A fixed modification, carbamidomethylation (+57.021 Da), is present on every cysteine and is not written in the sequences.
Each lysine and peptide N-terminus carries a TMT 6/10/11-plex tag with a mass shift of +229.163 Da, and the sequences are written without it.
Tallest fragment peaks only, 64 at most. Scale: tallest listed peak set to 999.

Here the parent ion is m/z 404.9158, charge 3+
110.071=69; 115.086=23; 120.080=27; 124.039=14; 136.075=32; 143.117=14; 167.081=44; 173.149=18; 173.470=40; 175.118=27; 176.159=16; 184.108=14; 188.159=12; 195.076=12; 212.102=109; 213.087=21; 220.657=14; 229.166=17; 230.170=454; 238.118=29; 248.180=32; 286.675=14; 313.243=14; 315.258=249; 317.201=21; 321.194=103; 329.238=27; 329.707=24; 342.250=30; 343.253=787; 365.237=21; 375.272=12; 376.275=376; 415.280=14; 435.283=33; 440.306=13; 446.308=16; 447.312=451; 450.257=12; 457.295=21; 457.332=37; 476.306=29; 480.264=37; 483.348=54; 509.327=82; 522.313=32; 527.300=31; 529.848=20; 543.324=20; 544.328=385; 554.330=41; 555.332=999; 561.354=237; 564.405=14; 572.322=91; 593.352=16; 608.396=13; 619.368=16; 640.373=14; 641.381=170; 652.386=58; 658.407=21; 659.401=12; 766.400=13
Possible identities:
  IPDPNAK | confident, 99%
Chemical formula: C49[13C]8H95N11[15N]2O15
Calculated mass: 1211.7280 Da
Mass error: -2.0 ppm
Explained intensity: 78%
Measured neutral mass: 1211.726 Da
Peaks accounted for:
110.071=69 ?; 115.086=23 ?; 120.080=27 ?; 124.039=14 ?; 136.075=32 ?; 143.117=14 ?; 167.081=44 ?; 173.149=18 ?; 173.470=40 ?; 175.118=27 ?; 176.159=16 ?; 184.108=14 int PN-CO; 188.159=12 ?; 195.076=12 ?; 212.102=109 int PN; 213.087=21 int PD; 220.657=14 ?; 229.166=17 ?; 230.170=454 whole tag; 238.118=29 ?; 248.180=32 ?; 286.675=14 ?; 313.243=14 ?; 315.258=249 a1; 317.201=21 ?; 321.194=103 y4-NH3^2+; 329.238=27 ?; 329.707=24 y4^2+; 342.250=30 ?; 343.253=787 b1; 365.237=21 ?; 375.272=12 ?; 376.275=376 y1; 415.280=14 ?; 435.283=33 ?; 440.306=13 b2; 446.308=16 ?; 447.312=451 y2; 450.257=12 ?; 457.295=21 ?; 457.332=37 ?; 476.306=29 ?; 480.264=37 ?; 483.348=54 ?; 509.327=82 ?; 522.313=32 ?; 527.300=31 ?; 529.848=20 ?; 543.324=20 ?; 544.328=385 y3-NH3; 554.330=41 ?; 555.332=999 b3; 561.354=237 y3; 564.405=14 ?; 572.322=91 ?; 593.352=16 ?; 608.396=13 ?; 619.368=16 ?; 640.373=14 ?; 641.381=170 y4-NH3; 652.386=58 b4; 658.407=21 y4; 659.401=12 ?; 766.400=13 ?

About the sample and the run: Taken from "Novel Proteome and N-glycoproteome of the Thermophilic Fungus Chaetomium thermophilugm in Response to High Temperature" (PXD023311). The material is from Thermochaetoides thermophila. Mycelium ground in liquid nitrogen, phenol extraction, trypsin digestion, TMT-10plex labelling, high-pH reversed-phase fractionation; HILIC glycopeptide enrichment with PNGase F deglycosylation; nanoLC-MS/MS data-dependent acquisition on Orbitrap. Experimental condition: strain: CGMCC 3.17990; material: mycelium; medium: CCM medium; time: 3 days growth; temperature: 30, 50 and 55 °C mixed in one TMT set; fraction: 6. Peptides were generated by digestion with trypsin. Acquired on Q Exactive Plus with HCD.